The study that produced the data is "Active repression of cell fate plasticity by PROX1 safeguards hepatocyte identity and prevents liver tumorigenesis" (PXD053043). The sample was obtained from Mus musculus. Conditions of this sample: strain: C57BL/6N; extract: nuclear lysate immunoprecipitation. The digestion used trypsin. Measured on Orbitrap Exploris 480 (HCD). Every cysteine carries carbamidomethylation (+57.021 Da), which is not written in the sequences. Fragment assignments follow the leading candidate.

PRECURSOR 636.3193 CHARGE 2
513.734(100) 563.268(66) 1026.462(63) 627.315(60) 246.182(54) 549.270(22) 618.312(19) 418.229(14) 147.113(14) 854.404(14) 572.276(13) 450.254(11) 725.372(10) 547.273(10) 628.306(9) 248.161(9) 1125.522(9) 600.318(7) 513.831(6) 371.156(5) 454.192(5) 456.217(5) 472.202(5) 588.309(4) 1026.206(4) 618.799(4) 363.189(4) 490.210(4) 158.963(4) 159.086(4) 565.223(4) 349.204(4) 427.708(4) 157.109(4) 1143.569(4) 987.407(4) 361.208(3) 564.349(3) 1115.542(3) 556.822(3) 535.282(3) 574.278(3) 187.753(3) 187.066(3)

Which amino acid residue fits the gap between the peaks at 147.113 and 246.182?
Between the peaks lies a gap of 99.069, matching valine (V), for which the residue mass is 99.068.

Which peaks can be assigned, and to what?
y1 at 147.11, y2 at 246.18, y3 at 361.21, b7++ at 363.19, y4 at 418.23, b8++ at 427.71, b9++ at 456.22, b10++ at 513.73, y5 at 547.27, y11-H2O++ at 549.27, b11++ at 563.27, b6 at 588.31, p-H2O++ at 627.32, b7 at 725.37, b8 at 854.40, b10 at 1026.46, y11 at 1115.54, b11 at 1125.52

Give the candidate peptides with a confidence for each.
RSVSASHEGDVK
Probability correct: 99%

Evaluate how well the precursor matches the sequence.
The calculated value is m/z 636.3206, and the resulting error is -2.0 ppm.